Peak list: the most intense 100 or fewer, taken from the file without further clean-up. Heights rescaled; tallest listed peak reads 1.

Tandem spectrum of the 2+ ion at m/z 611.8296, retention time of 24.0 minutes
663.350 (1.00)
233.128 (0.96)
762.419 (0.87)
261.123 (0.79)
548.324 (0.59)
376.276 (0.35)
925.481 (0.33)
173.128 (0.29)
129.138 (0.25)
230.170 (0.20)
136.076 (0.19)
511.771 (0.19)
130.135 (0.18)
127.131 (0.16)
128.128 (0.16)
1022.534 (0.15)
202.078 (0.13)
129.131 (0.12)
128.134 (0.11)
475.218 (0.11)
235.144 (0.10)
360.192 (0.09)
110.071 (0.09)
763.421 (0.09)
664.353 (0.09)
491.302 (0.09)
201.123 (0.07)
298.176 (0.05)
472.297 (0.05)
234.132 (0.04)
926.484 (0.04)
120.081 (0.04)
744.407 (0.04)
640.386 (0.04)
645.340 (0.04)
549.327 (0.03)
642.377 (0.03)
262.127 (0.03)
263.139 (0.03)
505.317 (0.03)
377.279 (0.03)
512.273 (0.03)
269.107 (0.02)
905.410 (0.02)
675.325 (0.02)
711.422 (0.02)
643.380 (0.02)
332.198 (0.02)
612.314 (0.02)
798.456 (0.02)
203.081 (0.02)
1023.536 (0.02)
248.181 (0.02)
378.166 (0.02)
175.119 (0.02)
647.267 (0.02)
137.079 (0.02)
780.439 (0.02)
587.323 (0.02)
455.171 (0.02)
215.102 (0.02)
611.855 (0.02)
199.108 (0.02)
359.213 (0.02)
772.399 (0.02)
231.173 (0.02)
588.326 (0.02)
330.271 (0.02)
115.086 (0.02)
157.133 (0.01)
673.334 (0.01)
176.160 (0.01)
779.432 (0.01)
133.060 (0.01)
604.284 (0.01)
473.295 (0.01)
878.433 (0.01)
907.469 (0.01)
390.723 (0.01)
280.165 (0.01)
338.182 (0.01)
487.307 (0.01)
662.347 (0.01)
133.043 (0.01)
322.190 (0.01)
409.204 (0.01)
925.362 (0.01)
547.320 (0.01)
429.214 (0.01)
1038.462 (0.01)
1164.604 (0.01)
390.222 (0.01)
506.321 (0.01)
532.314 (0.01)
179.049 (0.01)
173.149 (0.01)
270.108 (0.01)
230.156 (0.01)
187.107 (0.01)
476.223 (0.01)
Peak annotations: reporter at 127.131, reporter at 128.128, reporter at 128.134, reporter at 129.131, reporter at 129.138, reporter at 130.135, imm. Y at 136.076, imm. Y M+1 at 137.079, a2 at 173.128, internal VD-CO at 187.107, b2 at 201.123, internal VD at 215.102, tag ion at 230.170, tag ion M+1 at 231.173, internal PY-CO at 233.128, internal PY-CO M+1 at 234.132, internal YV-CO at 235.144, internal PY at 261.123, internal PY M+1 at 262.127, internal YV at 263.139, b3-H2O at 280.165, b3 at 298.176, internal PYV at 360.192, y1 at 376.276, y1 M+1 at 377.279, internal YVD at 378.166, y2-H2O at 473.295, internal PYVD at 475.218, internal PYVD M+1 at 476.223, y2 at 491.302, y7++ at 511.771, y7++ M+1 at 512.273, y3 at 548.324, y3 M+1 at 549.327, y4-H2O at 645.340, internal PYVDGD at 647.267, y4 at 663.350, y4 M+1 at 664.353, y5-H2O at 744.407, y5 at 762.419, y5 M+1 at 763.421, y6-H2O at 907.469, y6 at 925.481, y6 M+1 at 926.484, y7 at 1022.534, y7 M+1 at 1023.536
Possible sequences:
#1 SLPYVDGDK(tmt) - 0.99
Modifications: a TMT 6/10/11-plex tag on K9 | Monoisotopic mass: 1221.6444 Da | Precursor error: +0.2 ppm | Share of listed intensity explained: 88% | Neutral mass: 1221.645 Da | Residues the ladder does not order: S1-L2

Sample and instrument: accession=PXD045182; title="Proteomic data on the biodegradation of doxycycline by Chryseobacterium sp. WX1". The biological material was derived from Chryseobacterium sp. P567. Conditions of this sample: strain: WX1; material: cells; time: 24 h; medium: doxycycline degradation medium. The peptides come from proteins digested with trypsin. Instrument and fragmentation method: Orbitrap Exploris 480, HCD.